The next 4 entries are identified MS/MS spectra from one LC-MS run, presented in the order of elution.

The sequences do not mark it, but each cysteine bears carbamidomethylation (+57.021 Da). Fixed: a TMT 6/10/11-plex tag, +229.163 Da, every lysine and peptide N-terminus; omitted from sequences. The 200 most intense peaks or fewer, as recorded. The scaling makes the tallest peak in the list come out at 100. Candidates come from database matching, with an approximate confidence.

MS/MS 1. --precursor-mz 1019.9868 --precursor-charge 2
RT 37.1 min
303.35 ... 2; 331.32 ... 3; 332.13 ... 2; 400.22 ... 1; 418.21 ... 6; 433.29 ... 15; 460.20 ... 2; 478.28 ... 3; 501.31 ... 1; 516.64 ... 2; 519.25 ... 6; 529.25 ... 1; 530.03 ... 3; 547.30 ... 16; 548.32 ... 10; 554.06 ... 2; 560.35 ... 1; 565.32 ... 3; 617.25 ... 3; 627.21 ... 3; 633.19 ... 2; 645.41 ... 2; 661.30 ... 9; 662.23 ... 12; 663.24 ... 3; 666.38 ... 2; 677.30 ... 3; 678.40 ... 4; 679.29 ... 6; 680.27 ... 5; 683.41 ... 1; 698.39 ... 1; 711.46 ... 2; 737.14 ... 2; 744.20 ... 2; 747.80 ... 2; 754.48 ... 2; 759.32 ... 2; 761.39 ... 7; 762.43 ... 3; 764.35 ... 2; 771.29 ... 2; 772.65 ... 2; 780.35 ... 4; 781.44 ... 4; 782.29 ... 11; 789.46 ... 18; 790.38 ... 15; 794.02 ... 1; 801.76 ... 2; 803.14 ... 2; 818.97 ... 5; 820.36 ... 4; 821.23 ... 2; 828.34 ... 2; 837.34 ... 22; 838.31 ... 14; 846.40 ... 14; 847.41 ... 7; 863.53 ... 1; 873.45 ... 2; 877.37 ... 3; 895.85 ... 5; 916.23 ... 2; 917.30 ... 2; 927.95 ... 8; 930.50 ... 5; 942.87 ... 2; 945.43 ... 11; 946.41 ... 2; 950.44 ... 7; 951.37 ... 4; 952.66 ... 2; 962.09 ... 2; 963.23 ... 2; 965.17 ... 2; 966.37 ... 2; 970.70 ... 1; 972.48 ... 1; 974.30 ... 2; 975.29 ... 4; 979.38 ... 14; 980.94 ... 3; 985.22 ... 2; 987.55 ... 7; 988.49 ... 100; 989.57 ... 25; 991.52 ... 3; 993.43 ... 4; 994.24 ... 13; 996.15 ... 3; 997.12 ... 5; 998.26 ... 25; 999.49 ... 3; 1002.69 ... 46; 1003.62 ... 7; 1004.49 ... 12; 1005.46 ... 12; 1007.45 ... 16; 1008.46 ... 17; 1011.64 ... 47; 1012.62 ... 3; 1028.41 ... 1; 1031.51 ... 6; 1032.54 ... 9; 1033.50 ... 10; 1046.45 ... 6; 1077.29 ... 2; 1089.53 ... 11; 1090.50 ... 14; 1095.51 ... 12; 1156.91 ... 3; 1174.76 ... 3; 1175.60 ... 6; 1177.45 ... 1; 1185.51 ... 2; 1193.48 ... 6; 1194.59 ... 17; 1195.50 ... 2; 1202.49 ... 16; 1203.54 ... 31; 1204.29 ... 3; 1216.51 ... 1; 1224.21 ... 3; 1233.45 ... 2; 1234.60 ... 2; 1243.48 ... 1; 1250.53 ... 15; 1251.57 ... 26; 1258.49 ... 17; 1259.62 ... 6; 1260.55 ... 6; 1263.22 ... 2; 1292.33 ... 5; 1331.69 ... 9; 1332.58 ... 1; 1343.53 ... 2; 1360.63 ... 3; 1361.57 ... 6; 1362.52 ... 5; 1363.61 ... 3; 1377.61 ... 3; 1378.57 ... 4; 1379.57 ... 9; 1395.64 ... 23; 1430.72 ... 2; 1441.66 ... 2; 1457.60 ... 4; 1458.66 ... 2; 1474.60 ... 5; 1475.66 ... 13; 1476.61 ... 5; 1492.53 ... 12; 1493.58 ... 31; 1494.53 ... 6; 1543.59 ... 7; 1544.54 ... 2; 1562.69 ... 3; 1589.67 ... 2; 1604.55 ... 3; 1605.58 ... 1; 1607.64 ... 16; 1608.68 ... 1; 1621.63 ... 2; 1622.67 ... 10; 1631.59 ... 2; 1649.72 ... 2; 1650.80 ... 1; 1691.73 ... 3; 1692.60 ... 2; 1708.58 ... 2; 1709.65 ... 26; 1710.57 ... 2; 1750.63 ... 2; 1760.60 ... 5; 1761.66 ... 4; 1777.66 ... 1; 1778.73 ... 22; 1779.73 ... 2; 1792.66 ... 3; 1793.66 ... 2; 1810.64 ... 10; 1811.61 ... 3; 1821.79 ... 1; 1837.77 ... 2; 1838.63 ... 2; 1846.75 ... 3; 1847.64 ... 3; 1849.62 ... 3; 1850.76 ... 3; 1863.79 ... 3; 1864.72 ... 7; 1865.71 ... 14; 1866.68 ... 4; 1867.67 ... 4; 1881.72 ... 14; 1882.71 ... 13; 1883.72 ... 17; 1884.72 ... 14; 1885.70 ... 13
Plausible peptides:
1. TSENQGWGLGTNSSESR 0.99
Ions assigned: 331.32 is b1; 418.21 is b2; 478.28 is y4; 519.25 is a3; 547.30 is b3; 565.32 is y5; 661.30 is b4; 662.23 is y6-NH3; 663.24 is y6-NH3 13C; 679.29 is y6; 761.39 is a5; 780.35 is y7; 789.46 is b5; 820.36 is y8-NH3; 821.23 is y8-NH3 13C; 837.34 is y8; 838.31 is y8 13C; 846.40 is b6; 847.41 is b6 13C; 950.44 is y9; 951.37 is y9 13C; 1004.49 is a7; 1007.45 is y10; 1032.54 is b7; 1089.53 is b8; 1175.60 is y11-H2O; 1185.51 is b9-NH3; 1193.48 is y11; 1202.49 is b9; 1250.53 is y12; 1259.62 is b10; 1260.55 is b10 13C; 1361.57 is y13-NH3; 1362.52 is y13-NH3 13C; 1378.57 is y13; 1457.60 is b12-NH3; 1458.66 is b12-NH3 13C; 1475.66 is y14-NH3; 1476.61 is y14-NH3 13C; 1492.53 is y14; 1691.73 is y16-NH3; 1692.60 is y16-NH3 13C; 1846.75 is b16-H2O; 1847.64 is b16-H2O 13C

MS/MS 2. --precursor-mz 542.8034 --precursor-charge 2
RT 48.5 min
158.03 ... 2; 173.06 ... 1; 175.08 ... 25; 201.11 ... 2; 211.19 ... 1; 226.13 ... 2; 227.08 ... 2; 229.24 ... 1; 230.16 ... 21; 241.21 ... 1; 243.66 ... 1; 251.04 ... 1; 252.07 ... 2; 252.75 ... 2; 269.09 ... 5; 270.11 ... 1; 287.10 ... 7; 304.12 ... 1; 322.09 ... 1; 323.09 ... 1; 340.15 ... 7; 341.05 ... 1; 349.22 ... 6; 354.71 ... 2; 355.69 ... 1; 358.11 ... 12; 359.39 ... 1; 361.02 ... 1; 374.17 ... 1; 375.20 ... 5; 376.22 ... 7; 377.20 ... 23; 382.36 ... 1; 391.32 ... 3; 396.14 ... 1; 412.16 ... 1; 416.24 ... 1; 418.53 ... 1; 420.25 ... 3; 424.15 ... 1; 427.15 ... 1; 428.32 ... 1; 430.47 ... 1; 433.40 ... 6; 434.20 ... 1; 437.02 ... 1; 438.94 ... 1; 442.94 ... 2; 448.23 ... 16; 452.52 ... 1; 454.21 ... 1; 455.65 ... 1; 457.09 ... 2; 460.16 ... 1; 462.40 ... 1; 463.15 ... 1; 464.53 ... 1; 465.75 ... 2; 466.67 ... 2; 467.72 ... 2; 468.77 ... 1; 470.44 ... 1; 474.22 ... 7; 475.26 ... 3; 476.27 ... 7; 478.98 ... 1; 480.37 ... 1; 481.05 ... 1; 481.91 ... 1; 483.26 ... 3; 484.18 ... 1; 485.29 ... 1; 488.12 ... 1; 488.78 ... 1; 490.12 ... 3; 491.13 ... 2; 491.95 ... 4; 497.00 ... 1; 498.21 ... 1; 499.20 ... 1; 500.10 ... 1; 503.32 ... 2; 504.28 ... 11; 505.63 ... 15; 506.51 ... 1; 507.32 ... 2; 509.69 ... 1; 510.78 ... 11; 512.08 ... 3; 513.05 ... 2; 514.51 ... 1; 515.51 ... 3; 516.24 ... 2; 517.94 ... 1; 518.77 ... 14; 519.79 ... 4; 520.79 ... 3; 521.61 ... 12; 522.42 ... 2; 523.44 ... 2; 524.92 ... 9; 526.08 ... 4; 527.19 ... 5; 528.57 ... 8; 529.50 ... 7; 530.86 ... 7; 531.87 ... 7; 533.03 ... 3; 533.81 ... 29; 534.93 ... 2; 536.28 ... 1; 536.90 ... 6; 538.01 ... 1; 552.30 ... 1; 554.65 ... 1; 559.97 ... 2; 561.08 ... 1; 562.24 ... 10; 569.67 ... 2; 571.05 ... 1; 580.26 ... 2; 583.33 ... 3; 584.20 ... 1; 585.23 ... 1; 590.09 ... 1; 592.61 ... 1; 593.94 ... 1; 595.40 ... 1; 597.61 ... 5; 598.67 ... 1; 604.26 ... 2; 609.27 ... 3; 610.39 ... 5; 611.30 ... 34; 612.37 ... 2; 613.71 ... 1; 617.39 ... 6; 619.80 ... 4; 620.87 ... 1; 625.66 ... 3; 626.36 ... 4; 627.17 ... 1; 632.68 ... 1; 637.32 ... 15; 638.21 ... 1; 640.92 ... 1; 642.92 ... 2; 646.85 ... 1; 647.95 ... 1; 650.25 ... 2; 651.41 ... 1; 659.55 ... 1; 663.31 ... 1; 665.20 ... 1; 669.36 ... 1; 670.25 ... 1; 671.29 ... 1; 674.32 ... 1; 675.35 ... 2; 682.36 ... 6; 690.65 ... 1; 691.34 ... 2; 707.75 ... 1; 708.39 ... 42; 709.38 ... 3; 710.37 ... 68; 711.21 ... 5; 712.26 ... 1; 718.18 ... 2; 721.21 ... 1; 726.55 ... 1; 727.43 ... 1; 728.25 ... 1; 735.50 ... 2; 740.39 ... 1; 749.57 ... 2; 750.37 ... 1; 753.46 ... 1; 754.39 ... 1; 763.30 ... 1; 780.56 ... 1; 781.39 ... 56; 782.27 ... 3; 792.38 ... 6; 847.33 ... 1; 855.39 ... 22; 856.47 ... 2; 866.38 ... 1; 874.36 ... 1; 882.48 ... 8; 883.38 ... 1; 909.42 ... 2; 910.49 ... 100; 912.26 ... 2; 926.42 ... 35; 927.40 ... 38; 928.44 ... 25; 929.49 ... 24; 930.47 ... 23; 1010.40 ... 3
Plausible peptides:
1. FAYVAER 0.99
Ions assigned: 158.03 is y1-NH3; 175.08 is y1; 287.10 is y2-NH3; 349.22 is a1; 358.11 is y3-NH3; 375.20 is y3; 377.20 is b1; 420.25 is a2; 448.23 is b2; 474.22 is y4; 533.81 is parent-H2O++; 583.33 is a3; 611.30 is b3; 612.37 is b3 13C; 637.32 is y5; 638.21 is y5 13C; 682.36 is a4; 708.39 is y6; 709.38 is y6 13C; 710.37 is b4; 711.21 is b4 13C; 781.39 is b5; 782.27 is b5 13C; 882.48 is a6; 910.49 is b6

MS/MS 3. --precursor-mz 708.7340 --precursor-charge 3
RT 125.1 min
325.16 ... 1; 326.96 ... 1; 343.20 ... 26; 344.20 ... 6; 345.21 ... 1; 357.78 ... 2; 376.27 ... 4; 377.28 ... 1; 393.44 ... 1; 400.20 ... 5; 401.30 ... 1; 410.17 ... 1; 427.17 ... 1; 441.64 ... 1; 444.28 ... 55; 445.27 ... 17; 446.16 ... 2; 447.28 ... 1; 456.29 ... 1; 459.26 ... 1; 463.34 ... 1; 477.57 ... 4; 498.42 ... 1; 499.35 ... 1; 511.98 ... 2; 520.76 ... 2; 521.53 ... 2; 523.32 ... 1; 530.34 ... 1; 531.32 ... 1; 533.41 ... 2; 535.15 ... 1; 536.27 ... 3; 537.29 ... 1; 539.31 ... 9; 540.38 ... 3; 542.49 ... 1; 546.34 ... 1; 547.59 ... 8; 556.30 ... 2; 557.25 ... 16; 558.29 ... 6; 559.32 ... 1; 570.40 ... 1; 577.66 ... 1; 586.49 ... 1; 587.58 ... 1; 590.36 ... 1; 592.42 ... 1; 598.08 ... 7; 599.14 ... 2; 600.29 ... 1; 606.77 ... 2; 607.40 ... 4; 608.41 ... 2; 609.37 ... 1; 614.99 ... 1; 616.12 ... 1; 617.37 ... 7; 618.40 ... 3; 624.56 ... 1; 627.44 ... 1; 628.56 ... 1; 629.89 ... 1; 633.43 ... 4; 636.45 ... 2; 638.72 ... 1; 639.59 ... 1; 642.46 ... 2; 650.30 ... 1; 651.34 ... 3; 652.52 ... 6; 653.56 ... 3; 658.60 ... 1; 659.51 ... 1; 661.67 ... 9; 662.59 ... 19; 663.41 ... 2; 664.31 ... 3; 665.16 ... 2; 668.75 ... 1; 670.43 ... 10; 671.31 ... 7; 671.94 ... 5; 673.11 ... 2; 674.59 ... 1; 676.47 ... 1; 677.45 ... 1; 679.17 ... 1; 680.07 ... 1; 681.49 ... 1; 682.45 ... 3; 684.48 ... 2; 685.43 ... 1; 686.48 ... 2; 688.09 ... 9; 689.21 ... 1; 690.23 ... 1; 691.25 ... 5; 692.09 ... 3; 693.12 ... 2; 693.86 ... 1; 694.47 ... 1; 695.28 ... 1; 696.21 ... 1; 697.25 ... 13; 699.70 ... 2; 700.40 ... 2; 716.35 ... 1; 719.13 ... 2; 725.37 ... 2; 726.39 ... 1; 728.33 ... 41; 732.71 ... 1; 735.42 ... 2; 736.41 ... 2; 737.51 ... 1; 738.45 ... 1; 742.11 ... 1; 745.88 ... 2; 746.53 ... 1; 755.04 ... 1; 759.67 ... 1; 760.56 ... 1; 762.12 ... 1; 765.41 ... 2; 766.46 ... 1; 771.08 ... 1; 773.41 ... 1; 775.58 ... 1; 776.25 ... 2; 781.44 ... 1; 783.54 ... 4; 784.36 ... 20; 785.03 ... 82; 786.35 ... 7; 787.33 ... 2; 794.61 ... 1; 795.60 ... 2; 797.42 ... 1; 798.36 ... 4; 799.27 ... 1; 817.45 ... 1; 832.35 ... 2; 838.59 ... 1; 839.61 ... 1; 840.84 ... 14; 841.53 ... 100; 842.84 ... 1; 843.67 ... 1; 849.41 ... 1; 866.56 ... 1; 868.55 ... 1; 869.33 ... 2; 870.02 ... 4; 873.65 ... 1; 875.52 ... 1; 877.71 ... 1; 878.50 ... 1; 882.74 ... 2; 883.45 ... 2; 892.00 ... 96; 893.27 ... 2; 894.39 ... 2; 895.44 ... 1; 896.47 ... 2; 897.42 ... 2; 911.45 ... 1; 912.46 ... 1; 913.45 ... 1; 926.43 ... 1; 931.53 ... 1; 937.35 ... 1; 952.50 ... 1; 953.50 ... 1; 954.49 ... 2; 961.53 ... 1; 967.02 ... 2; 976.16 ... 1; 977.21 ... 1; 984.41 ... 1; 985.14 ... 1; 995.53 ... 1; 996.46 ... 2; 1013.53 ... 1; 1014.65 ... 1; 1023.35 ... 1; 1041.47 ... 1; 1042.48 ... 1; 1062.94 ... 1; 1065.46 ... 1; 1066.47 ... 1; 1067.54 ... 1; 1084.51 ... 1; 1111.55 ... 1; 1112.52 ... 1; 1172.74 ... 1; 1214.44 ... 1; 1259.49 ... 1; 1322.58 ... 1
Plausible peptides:
1. ASASAPAPASATEILLTPAR 0.99
Ions assigned: 343.20 is y3; 444.28 is y4; 445.27 is y4 13C; 539.31 is y5-H2O; 547.59 is b11-H2O++; 557.25 is y5; 558.29 is y5 13C; 617.37 is b5; 618.40 is b5 13C; 652.52 is y6-H2O; 653.56 is y6-H2O 13C; 662.59 is b13-H2O++; 670.43 is y6; 728.33 is b14++; 765.41 is y7-H2O; 766.46 is y7-H2O 13C; 783.54 is y7; 784.36 is b15++; 840.84 is b16++

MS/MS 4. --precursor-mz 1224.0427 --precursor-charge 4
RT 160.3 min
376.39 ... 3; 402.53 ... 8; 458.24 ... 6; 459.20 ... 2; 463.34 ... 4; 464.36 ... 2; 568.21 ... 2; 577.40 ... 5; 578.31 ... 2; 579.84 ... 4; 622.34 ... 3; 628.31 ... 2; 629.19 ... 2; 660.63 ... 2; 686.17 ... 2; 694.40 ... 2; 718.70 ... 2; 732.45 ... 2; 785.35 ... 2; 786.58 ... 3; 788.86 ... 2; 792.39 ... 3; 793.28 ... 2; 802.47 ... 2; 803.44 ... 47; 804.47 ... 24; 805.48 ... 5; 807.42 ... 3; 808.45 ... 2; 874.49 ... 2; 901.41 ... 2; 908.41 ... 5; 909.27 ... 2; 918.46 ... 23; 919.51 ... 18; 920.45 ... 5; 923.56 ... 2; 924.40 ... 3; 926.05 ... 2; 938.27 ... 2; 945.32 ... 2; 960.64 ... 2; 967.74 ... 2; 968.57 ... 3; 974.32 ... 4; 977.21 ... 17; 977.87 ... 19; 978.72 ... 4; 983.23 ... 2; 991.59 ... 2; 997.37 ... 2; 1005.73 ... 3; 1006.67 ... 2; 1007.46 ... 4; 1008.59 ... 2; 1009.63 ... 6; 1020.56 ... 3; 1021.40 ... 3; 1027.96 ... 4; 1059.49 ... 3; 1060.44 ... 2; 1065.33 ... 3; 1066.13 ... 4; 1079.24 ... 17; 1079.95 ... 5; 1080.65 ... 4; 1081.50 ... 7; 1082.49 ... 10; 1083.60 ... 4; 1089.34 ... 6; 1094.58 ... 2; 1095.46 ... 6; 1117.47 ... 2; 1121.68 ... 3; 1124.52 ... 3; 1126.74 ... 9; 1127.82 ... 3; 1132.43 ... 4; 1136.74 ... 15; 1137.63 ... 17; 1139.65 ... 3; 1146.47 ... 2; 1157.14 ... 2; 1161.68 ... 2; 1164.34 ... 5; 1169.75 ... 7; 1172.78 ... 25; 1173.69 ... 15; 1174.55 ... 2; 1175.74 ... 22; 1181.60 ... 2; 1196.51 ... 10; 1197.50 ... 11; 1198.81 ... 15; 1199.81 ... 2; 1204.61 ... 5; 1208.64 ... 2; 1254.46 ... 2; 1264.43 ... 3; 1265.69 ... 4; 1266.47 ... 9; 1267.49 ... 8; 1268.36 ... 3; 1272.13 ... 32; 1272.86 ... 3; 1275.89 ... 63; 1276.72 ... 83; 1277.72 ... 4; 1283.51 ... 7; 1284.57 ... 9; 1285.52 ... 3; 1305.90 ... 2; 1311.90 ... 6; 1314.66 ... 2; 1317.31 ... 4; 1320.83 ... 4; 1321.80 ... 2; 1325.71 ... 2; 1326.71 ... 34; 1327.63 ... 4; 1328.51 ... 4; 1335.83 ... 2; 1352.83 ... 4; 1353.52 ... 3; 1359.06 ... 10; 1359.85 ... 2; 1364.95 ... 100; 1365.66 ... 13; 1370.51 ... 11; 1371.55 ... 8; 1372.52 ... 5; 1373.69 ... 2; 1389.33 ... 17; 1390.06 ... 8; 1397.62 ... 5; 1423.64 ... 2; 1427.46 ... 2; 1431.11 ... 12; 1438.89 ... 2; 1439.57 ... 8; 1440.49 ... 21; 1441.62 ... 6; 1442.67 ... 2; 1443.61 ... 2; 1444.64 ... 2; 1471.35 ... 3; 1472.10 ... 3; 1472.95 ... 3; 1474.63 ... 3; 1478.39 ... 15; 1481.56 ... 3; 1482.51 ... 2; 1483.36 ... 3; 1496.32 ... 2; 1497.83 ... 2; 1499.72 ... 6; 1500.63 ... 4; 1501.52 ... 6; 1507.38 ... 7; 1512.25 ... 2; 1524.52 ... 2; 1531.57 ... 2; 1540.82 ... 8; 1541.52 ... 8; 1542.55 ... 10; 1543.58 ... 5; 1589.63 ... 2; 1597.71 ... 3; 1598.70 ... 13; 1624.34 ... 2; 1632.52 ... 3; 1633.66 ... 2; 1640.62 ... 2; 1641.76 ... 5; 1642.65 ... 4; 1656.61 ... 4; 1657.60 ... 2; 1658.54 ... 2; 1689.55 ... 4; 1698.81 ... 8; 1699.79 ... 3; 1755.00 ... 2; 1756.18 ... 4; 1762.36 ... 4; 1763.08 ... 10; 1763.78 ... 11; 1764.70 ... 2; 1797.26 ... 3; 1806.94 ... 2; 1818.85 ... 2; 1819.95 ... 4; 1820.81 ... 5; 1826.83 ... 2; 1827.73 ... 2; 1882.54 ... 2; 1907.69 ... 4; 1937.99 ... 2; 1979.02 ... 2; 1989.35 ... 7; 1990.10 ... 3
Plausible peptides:
1. LDHVNIVHYNGCWDGFDYDPETSDDSLESSDYDPENSK 0.90
Ions assigned: 376.39 is y1; 402.53 is y5++; 458.24 is b2; 459.20 is b2 13C; 463.34 is y2; 803.44 is y5; 804.47 is y5 13C; 918.46 is y6; 977.21 is b14++; 1020.56 is b7; 1079.24 is b16++; 1081.50 is y7; 1136.74 is b17++; 1172.78 is y19++; 1196.51 is y8; 1266.47 is b19-H2O++ or y9-NH3; 1275.89 is b19++; 1283.51 is y9; 1320.83 is b9; 1321.80 is b9 13C; 1370.51 is y10; 1371.55 is y10 13C; 1439.57 is b22++ or b35+++; 1499.72 is y11; 1500.63 is y11 13C

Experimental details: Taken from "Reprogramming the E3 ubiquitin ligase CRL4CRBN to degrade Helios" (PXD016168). Origin (species): Homo sapiens. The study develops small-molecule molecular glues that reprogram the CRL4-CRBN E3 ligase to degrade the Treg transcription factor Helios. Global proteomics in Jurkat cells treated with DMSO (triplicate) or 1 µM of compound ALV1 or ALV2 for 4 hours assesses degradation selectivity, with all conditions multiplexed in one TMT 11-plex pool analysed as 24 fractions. Sample details: run type: fraction series; strain: Jurkat; material: cells; health: T-cell acute lymphoblastic leukemia cell line; time: 4 hours; tmt channels: vehicle (DMSO) x3, ALV1 1 µM, ALV2 1 µM; fraction: 5. The peptides result from digestion with trypsin. Mass spectrometer Orbitrap Fusion Lumos, fragmentation CID. Low-resolution MS/MS; allow 0.5 m/z on fragment masses.